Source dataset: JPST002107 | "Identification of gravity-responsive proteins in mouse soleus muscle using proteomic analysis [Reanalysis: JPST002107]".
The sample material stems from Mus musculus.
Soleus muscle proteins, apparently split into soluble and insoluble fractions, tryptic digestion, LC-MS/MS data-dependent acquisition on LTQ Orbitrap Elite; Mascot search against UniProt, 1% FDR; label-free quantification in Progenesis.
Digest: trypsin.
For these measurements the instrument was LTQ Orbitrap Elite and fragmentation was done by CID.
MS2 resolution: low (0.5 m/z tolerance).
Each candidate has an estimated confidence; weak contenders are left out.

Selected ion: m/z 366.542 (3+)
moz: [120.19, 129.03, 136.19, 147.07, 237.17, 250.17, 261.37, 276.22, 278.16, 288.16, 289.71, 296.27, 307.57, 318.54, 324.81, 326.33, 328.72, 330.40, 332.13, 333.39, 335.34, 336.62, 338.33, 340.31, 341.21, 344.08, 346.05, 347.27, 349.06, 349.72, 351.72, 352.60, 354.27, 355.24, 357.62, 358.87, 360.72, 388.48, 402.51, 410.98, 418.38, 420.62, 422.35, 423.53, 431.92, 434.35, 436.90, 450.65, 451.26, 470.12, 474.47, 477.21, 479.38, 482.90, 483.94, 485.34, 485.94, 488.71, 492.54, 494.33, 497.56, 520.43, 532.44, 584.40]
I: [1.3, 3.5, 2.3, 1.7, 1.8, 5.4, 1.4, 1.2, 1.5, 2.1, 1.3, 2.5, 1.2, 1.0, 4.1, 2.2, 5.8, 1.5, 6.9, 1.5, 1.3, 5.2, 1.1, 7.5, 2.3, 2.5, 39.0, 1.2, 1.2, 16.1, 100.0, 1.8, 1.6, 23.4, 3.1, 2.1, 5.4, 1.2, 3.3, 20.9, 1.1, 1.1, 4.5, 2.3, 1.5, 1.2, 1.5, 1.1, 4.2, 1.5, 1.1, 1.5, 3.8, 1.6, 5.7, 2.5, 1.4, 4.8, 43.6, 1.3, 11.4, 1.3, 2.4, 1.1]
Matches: {"NYKNVFK(cam)K": "80%", "NYK(cam)NVFKK": "5%"}
The site of the modification is ambiguous.
Protein's organism: Mus musculus; Measured neutral mass: 1096.604 Da
Annotation (best match):
| m/z | ion |
|---|---|
| 136.19 | imm Y |
| 250.17 | a2 |
| 332.13 | y2 |
| 410.98 | y6²⁺ |
| 479.38 | y3 |
| 492.54 | y7²⁺ |